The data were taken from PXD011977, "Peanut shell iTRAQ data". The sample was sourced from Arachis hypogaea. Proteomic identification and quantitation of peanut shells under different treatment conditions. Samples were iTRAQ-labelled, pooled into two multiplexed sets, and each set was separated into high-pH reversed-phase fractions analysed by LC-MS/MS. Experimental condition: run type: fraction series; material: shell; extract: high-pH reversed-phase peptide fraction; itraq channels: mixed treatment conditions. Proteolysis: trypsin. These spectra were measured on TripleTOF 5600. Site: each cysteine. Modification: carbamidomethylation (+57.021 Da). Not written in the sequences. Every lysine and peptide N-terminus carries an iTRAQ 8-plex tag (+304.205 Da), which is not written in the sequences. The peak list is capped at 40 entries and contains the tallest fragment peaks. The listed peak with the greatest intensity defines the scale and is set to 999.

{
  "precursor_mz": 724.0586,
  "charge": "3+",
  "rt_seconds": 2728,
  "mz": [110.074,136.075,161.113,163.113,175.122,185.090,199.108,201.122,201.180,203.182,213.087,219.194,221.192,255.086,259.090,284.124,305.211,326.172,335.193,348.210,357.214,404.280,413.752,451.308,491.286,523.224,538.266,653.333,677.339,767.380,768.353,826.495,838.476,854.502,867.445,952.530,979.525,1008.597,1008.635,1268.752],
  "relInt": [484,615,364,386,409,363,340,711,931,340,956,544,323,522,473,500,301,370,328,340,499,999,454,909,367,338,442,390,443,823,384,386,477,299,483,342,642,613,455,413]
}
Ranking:
  VHTALLSIEAETPDLIGS: 60%
  something else: 40%
Peak assignments: 404.280 b1, 357.214 b4^2+, 826.495 b5, 413.752 b5^2+, 1268.752 b9, 348.210 b4-H2O^2+, 1008.597 b7-H2O, 326.172 int PDL, 110.074 immonium H, 305.211 cleaved tag